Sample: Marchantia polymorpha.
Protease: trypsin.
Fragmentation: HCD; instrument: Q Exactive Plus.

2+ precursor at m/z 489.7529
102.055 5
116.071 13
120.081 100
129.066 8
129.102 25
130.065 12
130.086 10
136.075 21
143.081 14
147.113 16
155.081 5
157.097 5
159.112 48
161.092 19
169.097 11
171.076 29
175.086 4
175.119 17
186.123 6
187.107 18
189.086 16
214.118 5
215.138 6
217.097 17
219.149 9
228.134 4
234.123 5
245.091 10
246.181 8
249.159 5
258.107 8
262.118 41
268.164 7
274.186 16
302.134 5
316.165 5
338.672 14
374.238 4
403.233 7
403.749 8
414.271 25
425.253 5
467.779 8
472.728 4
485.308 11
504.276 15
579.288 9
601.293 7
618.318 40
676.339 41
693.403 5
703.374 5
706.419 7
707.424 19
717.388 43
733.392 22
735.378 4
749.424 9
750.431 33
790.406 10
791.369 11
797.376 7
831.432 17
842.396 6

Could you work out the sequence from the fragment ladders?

Precursor record: m/z 489.7529 | charge 2+ | neutral mass 977.491 Da.

Reading from the C-terminal end, the y series starts at water plus a proton (19.018):
y1 175.119: +156.101 = R
y2 274.186: +99.067 = V
y3 403.233: +129.047 = E
y4 504.276: +101.043 = T
y5 618.318: +114.042 = N
y6 717.388: +99.070 = V
y7 831.432: +114.044 = N
Delta mass, final y ion to intact peptide (MH+): 147.07 = F

Sequence matched: FNVNTEVR (theoretical mass 977.493 Da).

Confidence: almost certain, 99%
Marked peaks: 102.055 (imm(E)) | 120.081 (imm(F)) | 175.119 (y1) | 234.123 (a2) | 245.091 (b2-NH3) | 262.118 (b2) | 274.186 (y2) | 403.233 (y3) | 504.276 (y4) | 601.293 (y5-NH3) | 618.318 (y5) | 717.388 (y6) | 831.432 (y7)